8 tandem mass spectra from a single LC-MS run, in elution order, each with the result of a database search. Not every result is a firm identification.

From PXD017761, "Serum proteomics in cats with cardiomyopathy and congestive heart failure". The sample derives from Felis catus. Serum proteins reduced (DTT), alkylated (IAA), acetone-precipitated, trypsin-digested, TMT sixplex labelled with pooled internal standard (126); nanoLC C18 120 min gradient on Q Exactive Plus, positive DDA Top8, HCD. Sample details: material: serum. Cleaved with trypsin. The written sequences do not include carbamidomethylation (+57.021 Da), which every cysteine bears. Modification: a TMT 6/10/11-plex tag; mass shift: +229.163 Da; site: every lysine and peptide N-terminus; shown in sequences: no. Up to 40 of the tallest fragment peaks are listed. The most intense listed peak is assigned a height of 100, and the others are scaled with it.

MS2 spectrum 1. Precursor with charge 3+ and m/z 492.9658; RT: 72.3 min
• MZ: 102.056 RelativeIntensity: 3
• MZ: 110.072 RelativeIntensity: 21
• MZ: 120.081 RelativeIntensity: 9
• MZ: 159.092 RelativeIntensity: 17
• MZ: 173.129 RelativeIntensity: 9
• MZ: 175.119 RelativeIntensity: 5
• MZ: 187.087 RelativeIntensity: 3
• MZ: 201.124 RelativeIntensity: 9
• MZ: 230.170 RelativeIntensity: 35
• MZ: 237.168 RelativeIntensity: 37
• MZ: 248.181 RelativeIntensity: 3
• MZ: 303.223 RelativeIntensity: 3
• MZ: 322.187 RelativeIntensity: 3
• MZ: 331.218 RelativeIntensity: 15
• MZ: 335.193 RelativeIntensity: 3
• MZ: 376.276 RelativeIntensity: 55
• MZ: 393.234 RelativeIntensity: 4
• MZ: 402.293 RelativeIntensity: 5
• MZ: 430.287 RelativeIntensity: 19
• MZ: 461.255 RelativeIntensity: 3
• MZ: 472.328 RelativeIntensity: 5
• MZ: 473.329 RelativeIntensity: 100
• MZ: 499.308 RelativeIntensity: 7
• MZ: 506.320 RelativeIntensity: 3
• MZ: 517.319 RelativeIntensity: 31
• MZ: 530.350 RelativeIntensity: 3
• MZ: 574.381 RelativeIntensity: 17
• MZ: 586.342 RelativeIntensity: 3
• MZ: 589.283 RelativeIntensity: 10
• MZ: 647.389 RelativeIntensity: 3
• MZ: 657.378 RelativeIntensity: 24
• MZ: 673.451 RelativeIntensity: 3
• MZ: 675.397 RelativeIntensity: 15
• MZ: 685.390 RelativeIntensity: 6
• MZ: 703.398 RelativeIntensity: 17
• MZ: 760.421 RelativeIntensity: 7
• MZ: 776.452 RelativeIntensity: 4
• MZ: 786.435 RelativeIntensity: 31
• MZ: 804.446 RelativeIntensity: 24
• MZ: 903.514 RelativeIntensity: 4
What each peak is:
376.276,y1 +K
473.329,y2 +P
237.168,y2++
574.381,y3 +T
673.451,y4 +V
331.218,b1 +T
430.287,b2 +V
517.319,b3 +S
703.398,b4 +W
804.446,b5 +T
903.514,b6 +V
499.308,b3-H2O
685.390,b4-H2O
786.435,b5-H2O
303.223,a1
402.293,a2
776.452,a5
173.129,internal-TV-CO
201.124,internal-TV
159.092,immonium W
230.170,cleaved tag
Suggested sequence: TVSWTVTPK, probability 0.99

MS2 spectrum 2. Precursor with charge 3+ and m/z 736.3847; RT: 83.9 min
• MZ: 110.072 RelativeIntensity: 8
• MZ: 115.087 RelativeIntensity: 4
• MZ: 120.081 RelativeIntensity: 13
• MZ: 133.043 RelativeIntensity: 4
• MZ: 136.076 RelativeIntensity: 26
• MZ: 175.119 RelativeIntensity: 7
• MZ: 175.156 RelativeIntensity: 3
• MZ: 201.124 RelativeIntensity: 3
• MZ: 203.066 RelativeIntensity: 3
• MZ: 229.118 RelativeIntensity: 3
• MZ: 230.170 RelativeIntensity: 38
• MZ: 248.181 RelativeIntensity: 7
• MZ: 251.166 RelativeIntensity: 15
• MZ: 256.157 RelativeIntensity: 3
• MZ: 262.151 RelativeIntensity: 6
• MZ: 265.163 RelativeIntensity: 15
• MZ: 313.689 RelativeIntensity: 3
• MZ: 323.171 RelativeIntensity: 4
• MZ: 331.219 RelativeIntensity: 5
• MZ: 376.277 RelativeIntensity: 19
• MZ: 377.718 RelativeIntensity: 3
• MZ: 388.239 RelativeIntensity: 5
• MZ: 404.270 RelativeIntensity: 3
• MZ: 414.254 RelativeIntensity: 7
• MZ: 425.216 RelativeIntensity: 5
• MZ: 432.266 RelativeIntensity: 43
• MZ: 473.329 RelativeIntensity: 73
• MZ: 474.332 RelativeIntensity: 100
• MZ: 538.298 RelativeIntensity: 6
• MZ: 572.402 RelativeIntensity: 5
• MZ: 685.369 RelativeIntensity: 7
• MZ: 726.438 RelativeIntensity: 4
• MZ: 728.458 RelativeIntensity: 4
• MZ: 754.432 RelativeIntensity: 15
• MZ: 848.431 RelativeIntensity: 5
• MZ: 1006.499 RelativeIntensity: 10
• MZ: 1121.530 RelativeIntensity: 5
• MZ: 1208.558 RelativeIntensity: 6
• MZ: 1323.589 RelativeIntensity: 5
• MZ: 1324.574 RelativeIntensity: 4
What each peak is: -
Suggested sequence: none found

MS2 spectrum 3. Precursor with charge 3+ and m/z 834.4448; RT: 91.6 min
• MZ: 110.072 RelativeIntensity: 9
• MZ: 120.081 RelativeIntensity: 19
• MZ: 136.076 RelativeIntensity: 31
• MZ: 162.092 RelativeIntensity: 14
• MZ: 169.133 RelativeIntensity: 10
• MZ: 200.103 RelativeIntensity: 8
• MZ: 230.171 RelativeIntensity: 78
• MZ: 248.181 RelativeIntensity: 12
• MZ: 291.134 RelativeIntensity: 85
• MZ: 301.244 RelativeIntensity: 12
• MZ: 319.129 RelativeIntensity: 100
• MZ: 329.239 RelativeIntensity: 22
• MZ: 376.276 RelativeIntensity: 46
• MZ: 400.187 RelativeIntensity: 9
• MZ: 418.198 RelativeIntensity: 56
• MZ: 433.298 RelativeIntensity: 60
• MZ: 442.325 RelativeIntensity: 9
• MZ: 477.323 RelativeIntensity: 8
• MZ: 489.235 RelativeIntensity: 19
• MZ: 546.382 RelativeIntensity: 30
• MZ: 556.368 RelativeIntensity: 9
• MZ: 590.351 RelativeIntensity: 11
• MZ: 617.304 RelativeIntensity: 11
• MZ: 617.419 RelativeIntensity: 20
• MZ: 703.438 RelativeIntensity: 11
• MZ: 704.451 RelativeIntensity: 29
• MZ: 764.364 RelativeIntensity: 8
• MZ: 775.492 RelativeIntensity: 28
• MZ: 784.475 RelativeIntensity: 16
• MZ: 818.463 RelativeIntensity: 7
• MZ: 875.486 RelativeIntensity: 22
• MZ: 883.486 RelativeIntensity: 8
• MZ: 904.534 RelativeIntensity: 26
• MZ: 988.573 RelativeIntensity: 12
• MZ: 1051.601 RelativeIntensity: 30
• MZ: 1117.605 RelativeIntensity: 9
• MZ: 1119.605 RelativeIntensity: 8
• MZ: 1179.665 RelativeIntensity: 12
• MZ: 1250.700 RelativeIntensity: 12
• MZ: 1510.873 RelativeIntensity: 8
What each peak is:
376.276,y1 +K
1117.605,y8
590.351,b3 +NVF
703.438,b4 +I
120.081,immonium F
136.076,immonium Y
230.171,cleaved tag
Suggested sequence: NVFINGIM(ox)YSPVSNTNEK, probability 0.60 / other, probability 0.40

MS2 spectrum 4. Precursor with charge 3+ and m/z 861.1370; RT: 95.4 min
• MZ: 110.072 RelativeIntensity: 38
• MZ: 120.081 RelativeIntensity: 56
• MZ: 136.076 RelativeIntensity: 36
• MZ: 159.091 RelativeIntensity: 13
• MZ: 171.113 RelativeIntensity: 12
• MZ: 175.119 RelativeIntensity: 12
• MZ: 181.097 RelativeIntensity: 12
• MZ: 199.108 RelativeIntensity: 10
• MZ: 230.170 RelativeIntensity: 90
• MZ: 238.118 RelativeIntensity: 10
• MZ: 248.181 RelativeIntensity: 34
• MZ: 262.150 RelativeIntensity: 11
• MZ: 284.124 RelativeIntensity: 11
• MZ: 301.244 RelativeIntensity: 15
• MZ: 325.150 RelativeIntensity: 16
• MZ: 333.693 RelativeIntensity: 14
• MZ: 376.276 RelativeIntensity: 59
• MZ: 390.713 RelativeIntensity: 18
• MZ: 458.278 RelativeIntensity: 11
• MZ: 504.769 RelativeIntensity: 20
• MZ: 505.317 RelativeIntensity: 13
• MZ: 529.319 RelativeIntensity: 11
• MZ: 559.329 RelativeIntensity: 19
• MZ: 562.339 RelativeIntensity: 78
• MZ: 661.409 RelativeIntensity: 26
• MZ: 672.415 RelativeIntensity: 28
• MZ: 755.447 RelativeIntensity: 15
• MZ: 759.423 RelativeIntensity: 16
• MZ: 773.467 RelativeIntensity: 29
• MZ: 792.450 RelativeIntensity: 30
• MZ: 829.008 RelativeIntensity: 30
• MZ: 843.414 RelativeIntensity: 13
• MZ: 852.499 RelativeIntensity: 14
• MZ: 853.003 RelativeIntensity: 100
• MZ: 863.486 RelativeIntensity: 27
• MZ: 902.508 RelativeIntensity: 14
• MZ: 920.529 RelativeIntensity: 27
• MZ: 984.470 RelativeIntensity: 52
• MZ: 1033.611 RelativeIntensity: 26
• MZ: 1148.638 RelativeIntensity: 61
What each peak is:
376.276,y1 +K
505.317,y2 +E
562.339,y3 +G
661.409,y4 +V
792.450,y5 +M
863.486,y6 +A
458.278,b2 +EV
559.329,b3 +T
672.415,b4 +I
773.467,b5 +T
920.529,b6 +F
1033.611,b7 +I
1148.638,b8 +D
755.447,b5-H2O
171.113,internal-VA
181.097,internal-PT-H2O
199.108,internal-PT
120.081,immonium F
230.170,cleaved tag
Suggested sequence: EVTITFIDPTGSEVAMVGEK, probability 0.99

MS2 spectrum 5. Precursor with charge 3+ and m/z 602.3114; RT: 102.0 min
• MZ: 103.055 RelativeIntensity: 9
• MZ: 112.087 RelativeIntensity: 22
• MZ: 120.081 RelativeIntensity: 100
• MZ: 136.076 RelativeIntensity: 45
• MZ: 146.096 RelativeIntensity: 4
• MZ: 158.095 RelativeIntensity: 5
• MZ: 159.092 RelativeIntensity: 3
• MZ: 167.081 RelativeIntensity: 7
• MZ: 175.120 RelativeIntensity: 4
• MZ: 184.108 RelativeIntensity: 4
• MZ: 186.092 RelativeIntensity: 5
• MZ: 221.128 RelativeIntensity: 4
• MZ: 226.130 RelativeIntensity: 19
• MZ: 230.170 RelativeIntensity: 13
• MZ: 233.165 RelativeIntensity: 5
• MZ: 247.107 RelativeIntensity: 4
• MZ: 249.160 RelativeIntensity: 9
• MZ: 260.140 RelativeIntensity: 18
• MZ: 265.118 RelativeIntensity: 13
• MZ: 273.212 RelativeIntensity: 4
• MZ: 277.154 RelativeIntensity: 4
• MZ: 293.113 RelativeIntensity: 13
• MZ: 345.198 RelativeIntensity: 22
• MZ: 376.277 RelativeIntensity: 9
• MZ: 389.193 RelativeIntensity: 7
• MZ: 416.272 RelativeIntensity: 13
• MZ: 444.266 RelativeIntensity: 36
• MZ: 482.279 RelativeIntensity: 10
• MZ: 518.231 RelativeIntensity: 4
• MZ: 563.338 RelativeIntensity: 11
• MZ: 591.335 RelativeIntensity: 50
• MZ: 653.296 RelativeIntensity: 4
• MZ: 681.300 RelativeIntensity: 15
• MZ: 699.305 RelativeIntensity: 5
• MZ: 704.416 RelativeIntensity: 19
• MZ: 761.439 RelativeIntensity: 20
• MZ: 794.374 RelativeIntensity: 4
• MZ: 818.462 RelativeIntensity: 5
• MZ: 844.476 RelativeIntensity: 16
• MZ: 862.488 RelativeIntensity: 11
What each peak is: -
Suggested sequence: unidentified

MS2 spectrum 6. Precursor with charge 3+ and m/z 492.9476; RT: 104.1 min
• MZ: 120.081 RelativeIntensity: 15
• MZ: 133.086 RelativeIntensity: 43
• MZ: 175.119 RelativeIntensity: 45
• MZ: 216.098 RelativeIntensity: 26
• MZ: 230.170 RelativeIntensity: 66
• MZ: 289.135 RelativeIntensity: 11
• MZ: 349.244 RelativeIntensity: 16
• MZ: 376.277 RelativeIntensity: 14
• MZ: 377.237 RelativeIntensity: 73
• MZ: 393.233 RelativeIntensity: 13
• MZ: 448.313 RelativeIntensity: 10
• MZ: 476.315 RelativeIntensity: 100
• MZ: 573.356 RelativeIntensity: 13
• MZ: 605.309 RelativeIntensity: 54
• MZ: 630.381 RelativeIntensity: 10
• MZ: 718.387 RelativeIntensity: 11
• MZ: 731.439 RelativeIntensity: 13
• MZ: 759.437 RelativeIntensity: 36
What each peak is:
175.119,y1 +R
605.309,y5
718.387,y6 +I
377.237,b1 +F
476.315,b2 +V
573.356,b3 +P
759.437,b4 +W
289.135,y2-NH3
349.244,a1
448.313,a2
731.439,a4
120.081,immonium F
230.170,cleaved tag
Suggested sequence: FVPWIEGIMR, probability 0.99

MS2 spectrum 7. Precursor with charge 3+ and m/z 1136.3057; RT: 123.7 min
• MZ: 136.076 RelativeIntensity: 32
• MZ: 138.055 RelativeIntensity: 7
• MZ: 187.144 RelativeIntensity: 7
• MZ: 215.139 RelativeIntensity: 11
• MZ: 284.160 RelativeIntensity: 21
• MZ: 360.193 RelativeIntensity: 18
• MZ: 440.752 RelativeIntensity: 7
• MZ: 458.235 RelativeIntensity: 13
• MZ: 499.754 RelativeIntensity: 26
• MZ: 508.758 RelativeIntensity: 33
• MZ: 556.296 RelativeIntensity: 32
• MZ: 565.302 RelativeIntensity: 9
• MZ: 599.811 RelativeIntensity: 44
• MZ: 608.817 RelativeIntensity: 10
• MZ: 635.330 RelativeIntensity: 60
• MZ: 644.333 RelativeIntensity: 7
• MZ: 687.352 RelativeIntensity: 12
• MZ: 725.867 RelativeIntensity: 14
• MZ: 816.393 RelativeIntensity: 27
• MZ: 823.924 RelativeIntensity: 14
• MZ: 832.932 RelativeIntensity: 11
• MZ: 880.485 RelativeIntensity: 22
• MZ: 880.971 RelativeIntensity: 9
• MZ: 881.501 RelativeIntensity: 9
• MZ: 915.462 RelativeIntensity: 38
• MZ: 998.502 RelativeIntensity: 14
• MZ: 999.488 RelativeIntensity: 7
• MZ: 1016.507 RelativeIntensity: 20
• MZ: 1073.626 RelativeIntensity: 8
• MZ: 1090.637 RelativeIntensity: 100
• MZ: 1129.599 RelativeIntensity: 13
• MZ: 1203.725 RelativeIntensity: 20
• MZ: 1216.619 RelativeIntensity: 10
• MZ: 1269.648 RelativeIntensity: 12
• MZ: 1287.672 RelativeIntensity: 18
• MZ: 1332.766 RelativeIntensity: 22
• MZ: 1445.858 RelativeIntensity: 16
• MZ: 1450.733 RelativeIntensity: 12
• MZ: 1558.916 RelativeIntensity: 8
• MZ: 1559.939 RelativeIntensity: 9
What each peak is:
880.485,y8
440.752,y8++
1090.637,y10 +PL
1203.725,y11 +I
1332.766,y12 +E
1445.858,y13 +L
1558.916,y14 +L
687.352,b5
816.393,b6 +E
915.462,b7 +V
1016.507,b8 +T
1129.599,b9 +L
1216.619,b10 +S
1287.672,b11 +A
1450.733,b12 +Y
1073.626,y10-NH3
998.502,b8-H2O
1269.648,b11-H2O
187.144,internal-TL-CO
215.139,internal-TL
136.076,immonium Y
Suggested sequence: GGVEDEVTLSAYITIALLEIPLPATHTVVR, probability 0.90

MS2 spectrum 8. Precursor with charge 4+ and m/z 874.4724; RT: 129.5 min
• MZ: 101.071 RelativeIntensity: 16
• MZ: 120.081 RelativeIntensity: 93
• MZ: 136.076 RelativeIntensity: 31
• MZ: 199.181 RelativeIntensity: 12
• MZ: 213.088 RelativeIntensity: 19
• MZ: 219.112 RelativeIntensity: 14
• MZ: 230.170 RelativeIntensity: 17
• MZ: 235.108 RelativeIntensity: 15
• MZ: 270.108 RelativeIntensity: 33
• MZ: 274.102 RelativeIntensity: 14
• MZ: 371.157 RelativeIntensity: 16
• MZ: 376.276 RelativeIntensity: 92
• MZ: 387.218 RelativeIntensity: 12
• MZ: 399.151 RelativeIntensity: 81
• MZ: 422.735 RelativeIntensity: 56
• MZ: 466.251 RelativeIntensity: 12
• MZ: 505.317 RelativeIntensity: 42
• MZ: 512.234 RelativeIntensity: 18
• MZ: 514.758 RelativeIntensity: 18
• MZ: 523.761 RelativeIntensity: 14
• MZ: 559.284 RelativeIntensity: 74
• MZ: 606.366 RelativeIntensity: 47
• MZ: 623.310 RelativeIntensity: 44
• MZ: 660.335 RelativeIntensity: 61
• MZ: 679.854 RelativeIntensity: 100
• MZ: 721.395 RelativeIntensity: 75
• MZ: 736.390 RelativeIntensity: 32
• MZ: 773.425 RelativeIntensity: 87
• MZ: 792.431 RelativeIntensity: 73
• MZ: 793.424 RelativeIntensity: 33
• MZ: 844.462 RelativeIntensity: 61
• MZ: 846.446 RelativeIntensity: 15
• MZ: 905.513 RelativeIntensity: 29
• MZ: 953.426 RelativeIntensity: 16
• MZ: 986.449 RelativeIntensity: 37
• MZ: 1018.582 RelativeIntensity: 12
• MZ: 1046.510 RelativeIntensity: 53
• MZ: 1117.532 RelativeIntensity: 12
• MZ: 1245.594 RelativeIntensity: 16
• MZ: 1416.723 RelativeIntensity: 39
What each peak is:
376.276,y1 +K
505.317,y2 +E
606.366,y3 +T
721.395,y4 +D
792.431,y5 +A
905.513,y6 +I
1018.582,y7 +I
1416.723,y11
660.335,b4
773.425,b5 +I
844.462,b6 +A
1046.510,b8 +SD
1245.594,b10 +AQ
213.088,internal-PD
219.112,internal-AF
235.108,internal-YA
270.108,internal-PDG
274.102,internal-ASD
399.151,internal-PDGE
512.234,internal-PDGEI
101.071,immonium Q
120.081,immonium F
136.076,immonium Y
230.170,cleaved tag
Suggested sequence: VESDIASDAQLLLYAFLPDGEIIADTEK, probability 0.90